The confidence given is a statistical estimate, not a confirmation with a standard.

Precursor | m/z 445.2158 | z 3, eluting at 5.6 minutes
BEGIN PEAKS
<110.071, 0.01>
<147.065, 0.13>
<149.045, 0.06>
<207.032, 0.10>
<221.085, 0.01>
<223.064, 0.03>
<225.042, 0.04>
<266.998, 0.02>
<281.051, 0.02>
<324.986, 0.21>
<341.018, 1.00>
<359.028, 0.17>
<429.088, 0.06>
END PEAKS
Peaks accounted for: {"110.07": "imm. H"}
Rank 1: LVHASHEEM(ox)HK - low

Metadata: The biological source of the sample is Oryctolagus cuniculus. Sample conditions: strain: paternal line R; material: seminal plasma; extract: 1D SDS-PAGE gel slices, in-gel trypsin digest. enzyme=trypsin. Instrument: TripleTOF 5600.